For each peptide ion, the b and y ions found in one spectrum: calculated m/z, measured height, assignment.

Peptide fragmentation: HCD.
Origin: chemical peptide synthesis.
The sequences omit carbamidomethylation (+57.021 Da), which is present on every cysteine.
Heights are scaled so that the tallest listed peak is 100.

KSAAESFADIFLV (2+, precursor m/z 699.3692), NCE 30
118.086 4 y1
231.170 48 y2
358.208 2 b4
378.239 3 y3
396.698 4 b8^2+
454.211 16 b9^2+
487.251 8 b5
510.753 11 b10^2+
721.352 7 b7
792.389 9 b8
907.416 71 b9
1020.500 100 b10
1167.568 89 b11
1280.652 6 b12

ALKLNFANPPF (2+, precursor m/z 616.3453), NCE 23
185.128 2 b2
263.139 19 y2
360.192 100 y3
426.307 3 b4
436.753 1 b8^2+
474.235 5 y4
485.279 1 b9^2+
540.350 3 b5
687.419 3 b6
692.340 2 y6
758.456 4 b7
872.499 24 b8
969.552 2 b9

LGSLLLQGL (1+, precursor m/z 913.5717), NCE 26
132.102 1 y1
258.145 7 b3
317.182 20 y3
371.229 43 b4
430.266 36 y4
484.313 100 b5
543.350 15 y5
597.397 65 b6
656.434 5 y6
725.456 67 b7
743.466 3 y7
782.477 20 b8
800.488 3 y8

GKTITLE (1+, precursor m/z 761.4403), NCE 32
186.124 70 b2
261.145 32 y2
287.171 59 b3
362.192 14 y3
400.255 100 b4
475.276 11 y4
501.303 48 b5
576.324 14 y5
614.387 51 b6

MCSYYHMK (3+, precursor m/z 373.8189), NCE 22
147.113 17 y1
208.110 3 y3^2+
278.153 15 y2
289.641 2 y4^2+
292.078 8 b2
371.173 6 y5^2+
379.110 2 b3
414.689 35 y6^2+
415.212 21 y3
421.652 5 b6^2+
494.704 100 y7^2+
578.276 30 y4
741.339 23 y5
828.371 12 y6
842.296 4 b6

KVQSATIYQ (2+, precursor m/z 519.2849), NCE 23
147.076 100 y1
228.171 3 b2
310.140 94 y2
356.229 8 b3
423.224 8 y3
446.250 10 b8^2+
514.298 19 b5
524.271 11 y4
615.346 12 b6
682.341 7 y6
728.430 90 b7
891.493 83 b8

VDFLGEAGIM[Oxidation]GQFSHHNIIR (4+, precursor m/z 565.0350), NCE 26
175.119 4 y1
215.103 37 b2
288.203 2 y2
362.171 37 b3
395.228 3 y6^2+
438.744 4 y7^2+
452.559 13 y11^3+
490.254 11 y12^3+
509.261 17 y13^3+
512.278 10 y8^2+
515.330 5 y4
532.277 1 b5
532.940 39 y14^3+
575.955 4 y15^3+
576.307 7 y9^2+
594.962 46 y16^3+
604.818 56 y10^2+
632.656 29 y17^3+
661.319 7 b6
678.336 100 y11^2+
681.679 13 y18^3+
720.021 2 y19^3+
734.878 13 y12^2+
763.388 47 y13^2+
789.378 13 b8
798.907 40 y14^2+
863.428 5 y15^2+
876.480 2 y7
891.939 53 y16^2+
902.462 2 b9
948.481 6 y17^2+
1023.548 1 y8

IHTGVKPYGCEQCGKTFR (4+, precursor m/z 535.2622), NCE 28
175.119 1 y1
251.150 38 b2
352.198 5 b3
384.695 2 y6^2+
423.235 6 y3
448.724 2 y7^2+
501.555 21 y12^3+
508.288 5 b5
513.245 1 y8^2+
544.254 7 y13^3+
551.330 1 y4
593.261 2 y9^2+
596.284 11 y15^3+
608.352 6 y5
621.771 16 y10^2+
629.966 100 y16^3+
636.383 2 b6
675.652 7 y17^3+
703.303 8 y11^2+
751.829 33 y12^2+
768.382 3 y6
815.877 2 y13^2+

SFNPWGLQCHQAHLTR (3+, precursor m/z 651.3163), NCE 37
175.119 79 y1
235.108 51 b2
276.167 28 y2
299.177 9 y5^2+
389.251 35 y3
431.736 16 y7^2+
511.751 16 y8^2+
526.310 53 y4
597.347 72 y5
632.322 9 y10^2+
660.833 100 y11^2+
725.405 81 y6
753.873 51 y12^2+
802.388 37 b7
862.464 63 y7
1022.495 91 y8
1150.553 47 y9
1263.637 12 y10
1320.659 65 y11
1506.738 14 y12

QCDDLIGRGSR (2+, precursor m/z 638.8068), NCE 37
175.119 28 y1
262.151 4 y2
266.651 2 y5^2+
289.096 6 b2
319.172 18 y3
323.193 4 y6^2+
379.735 100 y7^2+
404.123 2 b3
437.249 71 y8^2+
494.762 12 y9^2+
519.150 5 b4
532.295 8 y5
551.751 6 b10^2+
574.777 9 y10^2+
632.234 2 b5
645.379 5 y6
758.463 8 y7
873.490 5 y8
958.441 2 b8
988.517 4 y9
1102.495 5 b10

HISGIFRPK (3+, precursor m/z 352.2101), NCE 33
147.113 13 y1
244.166 26 y2
251.150 65 b2
274.171 6 y4^2+
330.713 1 y5^2+
338.182 8 b3
395.204 57 b4
400.267 24 y3
406.232 3 b7^2+
508.288 4 b5
547.335 100 y4
660.419 6 y5
717.441 10 y6
804.473 16 y7

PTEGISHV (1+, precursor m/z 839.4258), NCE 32
199.108 8 b2
255.145 75 y2
328.150 11 b3
342.177 100 y3
385.172 38 b4
455.261 8 y4
498.256 21 b5
512.283 32 y5
585.288 24 b6
641.325 15 y6
722.347 56 b7
742.373 17 y7

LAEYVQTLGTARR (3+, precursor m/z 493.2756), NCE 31
175.119 8 y1
185.128 26 b2
314.171 5 b3
387.733 5 y7^2+
451.762 16 y8^2+
501.296 28 y9^2+
560.326 2 y5
582.828 45 y10^2+
647.349 100 y11^2+
682.868 73 y12^2+
774.458 1 y7